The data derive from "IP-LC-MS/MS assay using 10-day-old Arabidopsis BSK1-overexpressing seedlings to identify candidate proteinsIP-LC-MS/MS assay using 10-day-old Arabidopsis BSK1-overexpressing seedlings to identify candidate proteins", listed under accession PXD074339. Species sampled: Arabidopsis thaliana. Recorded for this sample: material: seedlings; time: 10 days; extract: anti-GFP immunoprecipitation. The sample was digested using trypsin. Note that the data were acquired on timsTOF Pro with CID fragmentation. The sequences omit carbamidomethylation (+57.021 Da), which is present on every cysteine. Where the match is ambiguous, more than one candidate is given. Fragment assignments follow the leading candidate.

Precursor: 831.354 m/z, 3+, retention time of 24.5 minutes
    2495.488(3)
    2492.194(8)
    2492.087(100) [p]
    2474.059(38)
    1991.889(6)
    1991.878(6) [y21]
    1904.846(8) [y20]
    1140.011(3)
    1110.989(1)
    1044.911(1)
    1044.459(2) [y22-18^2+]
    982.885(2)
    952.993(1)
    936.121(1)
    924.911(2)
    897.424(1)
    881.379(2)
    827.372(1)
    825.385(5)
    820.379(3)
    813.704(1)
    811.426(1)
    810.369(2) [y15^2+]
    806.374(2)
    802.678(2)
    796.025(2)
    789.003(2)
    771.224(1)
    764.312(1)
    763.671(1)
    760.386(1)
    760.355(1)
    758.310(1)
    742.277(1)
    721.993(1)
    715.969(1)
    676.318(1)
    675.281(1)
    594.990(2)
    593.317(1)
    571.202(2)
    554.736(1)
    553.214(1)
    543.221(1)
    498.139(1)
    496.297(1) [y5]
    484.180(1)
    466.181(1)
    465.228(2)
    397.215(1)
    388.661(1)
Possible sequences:
- QSGGGNSGGGGGGGRPCYSCGEVGHLA [60%]
Measured neutral mass: 2491.040 Da